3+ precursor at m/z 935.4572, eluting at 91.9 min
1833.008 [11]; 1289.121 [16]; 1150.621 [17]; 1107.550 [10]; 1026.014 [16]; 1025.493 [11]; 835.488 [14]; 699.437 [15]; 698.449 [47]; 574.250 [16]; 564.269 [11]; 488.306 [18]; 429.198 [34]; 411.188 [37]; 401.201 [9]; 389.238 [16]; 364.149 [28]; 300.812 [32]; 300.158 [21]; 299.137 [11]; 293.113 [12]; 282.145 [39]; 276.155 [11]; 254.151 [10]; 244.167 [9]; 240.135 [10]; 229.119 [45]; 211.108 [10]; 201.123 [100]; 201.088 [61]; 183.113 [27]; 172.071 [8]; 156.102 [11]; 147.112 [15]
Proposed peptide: EVAEYYAQNGNSAEKWEHPLVIEK
Match confidence: probable
Runners-up: -
Modified residues: none
Elemental formula: C126H186N32O41
Calculated mass: 2803.3453 Da
Intensity explained: 72%
Backbone bonds with an ion: 9 of 23
Protein: Acyl-CoA dehydrogenase family member 11 (Acad11, B3DMA2)
Protein positions: 399-422
Protein's organism: Rattus norvegicus
Precursor neutral mass: 2803.350 Da
Order not fixed by the main ion series: E1-V2, Y5-K15, W16-H18, P19-L20
Peak labels: 147.11 y1; 276.16 y2; 389.24 y3; 488.31 y4; 698.45 y6; 1150.62 y9; 229.12 b2; 300.16 b3; 429.20 b4; 211.11 b2-H2O; 282.15 b3-H2O; 411.19 b4-H2O; 574.25 b5-H2O; 201.12 a2; 401.20 a4; 172.07 int NG; 201.09 int AE; 293.11 int EY; 364.15 int AEY

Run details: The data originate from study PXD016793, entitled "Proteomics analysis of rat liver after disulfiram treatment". The origin of the sample is Rattus norvegicus. Sample conditions: strain: Sprague-Dawley; material: liver; treatment: none (standard diet alone); dose: 0 mg/kg body weight; medium: standard diet; time: 12 weeks. Protein cleavage by trypsin. Fragment spectra were generated by HCD and measured on Q Exactive.